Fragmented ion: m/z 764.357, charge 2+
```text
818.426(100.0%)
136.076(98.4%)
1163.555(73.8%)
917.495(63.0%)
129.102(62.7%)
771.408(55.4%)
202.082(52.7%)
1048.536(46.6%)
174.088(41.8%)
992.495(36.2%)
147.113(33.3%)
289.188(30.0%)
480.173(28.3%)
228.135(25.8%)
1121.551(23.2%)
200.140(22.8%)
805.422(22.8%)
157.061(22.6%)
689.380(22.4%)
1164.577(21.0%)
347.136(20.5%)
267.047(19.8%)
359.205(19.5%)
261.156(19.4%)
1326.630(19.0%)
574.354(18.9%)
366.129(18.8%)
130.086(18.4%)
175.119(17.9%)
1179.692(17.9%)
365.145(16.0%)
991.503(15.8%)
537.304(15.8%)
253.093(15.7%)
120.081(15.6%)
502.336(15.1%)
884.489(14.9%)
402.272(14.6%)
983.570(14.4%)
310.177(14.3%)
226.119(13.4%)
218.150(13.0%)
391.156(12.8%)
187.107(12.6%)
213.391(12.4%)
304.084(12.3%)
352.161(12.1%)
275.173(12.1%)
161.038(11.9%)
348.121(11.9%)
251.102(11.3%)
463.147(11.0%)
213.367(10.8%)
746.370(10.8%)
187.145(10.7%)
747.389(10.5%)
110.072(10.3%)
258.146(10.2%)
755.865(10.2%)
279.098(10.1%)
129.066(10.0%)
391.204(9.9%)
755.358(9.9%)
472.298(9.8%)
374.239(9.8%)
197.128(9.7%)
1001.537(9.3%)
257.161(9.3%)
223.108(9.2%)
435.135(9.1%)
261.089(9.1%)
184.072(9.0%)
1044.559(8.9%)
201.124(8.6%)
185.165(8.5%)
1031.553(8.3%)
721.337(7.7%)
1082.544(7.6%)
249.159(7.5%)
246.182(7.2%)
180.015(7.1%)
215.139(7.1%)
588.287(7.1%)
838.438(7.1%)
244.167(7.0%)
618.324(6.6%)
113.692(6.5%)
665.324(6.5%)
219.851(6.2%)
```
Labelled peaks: 129.102 [y1-H2O] | 130.086 [y1-NH3] | 136.076 [imm. Y] | 147.113 [y1] | 174.088 [a2] | 184.072 [b2-H2O] | 187.145 [int. TI-CO] | 197.128 [int. TI-H2O] | 200.140 [y2-H2O] | 201.124 [y2-NH3] | 202.082 [b2] | 215.139 [int. TI] | 218.150 [y2] | 223.108 [int. SY-CO] | 251.102 [int. SY] | 279.098 [int. YD] | 289.188 [y3] | 347.136 [b3-H2O] | 348.121 [b3-NH3] | 365.145 [b3] | 366.129 [int. SYD] | 402.272 [y4] | 463.147 [b4-NH3] | 480.173 [b4] | 574.354 [y6] | 689.380 [y7] | 818.426 [y8] | 917.495 [y9] | 1048.536 [y10] | 1163.555 [y11] | 1326.630 [y12]
ID: NSYDMVEDATIAAK
Confidence: firm, 99%
Formula: C64H102N16O25S
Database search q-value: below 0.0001
Residues whose order the peaks leave open: N1-S2, A9-T10

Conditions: The sample originates from Maribacter sp. MAR_2009_72. Cells pelleted, bead-beating lysis, short SDS-PAGE run, in-gel trypsin digestion, C18 desalting; EASY-nLC 1200 with self-packed C18 column, 85 min gradient, Q Exactive HF data-dependent top 15 acquisition, label-free quantification. Recorded for this sample: strain: MAR_2009_72 (DSM 29384); material: cells; medium: HaHa_100V with 0.3 g/L casamino acids; treatment: galactose; dose: 2 g/L; time: harvest at OD600 0.25. Enzyme: trypsin. Run on Q Exactive HF, fragmented with HCD.